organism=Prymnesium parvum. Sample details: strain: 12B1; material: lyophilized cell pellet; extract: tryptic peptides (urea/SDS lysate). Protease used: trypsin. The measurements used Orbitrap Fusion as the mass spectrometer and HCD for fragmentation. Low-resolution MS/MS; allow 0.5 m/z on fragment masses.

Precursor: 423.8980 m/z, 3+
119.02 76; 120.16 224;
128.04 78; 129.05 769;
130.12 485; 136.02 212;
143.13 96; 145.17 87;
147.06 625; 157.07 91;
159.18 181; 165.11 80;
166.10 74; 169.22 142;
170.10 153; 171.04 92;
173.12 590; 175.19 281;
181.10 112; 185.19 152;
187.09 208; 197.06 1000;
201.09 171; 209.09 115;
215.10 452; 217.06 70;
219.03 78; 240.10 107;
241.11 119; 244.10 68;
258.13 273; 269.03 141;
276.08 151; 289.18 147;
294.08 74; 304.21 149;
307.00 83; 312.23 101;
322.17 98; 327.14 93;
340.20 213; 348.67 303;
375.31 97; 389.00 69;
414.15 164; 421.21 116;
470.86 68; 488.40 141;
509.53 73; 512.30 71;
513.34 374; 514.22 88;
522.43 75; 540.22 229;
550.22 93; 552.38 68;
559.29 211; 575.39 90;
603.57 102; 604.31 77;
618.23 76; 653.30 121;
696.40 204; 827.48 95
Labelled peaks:
147.06,y1
276.08,y2
375.31,y3
488.40,y4
559.29,y5
696.40,y6
348.67,y6 2+
827.48,y7
414.15,y7 2+
470.86,y8 2+
129.05,y1-H2O
258.13,y2-H2O
215.10,a2
ID: EISLMHALVEK
Estimated confidence: secure
Mods: none; Chemical formula: C56H96N14O17S; Calculated mass: 1268.6799 Da; Precursor mass error: -6.0 ppm; Intensity explained: 31%; Measured neutral mass: 1268.672 Da